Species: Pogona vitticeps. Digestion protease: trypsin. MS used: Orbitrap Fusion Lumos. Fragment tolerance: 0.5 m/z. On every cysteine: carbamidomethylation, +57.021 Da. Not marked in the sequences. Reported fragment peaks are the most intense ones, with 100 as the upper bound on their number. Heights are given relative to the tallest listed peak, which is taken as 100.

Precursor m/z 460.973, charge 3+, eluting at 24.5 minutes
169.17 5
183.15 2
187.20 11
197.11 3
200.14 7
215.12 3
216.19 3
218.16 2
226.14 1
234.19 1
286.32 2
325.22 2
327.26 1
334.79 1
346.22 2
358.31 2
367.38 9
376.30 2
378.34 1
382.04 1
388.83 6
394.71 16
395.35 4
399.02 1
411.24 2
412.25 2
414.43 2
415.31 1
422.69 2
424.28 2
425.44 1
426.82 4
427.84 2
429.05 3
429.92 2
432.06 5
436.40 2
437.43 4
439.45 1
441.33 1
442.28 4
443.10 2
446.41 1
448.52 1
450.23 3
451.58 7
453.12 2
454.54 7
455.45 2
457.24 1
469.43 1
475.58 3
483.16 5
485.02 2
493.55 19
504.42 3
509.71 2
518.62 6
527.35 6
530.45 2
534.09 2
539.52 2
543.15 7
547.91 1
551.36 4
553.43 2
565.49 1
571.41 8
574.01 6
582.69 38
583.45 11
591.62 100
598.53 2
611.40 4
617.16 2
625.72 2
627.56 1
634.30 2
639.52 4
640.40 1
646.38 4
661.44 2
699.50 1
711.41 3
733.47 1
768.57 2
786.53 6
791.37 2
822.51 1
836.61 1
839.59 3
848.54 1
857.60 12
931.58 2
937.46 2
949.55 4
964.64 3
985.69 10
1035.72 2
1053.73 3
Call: ITIAKLVPLTRR (high, 90%)
Modified residues: none | Molecular formula: C63H117N19O15 | Matched intensity: 5% | Bond coverage: 3 of 11 | Taxon: Pogona vitticeps | Measured neutral mass: 1379.897 Da
Fragment assignments: 1053.73 -> y9, 215.12 -> b2, 949.55 -> b9, 197.11 -> b2-H2O, 187.20 -> a2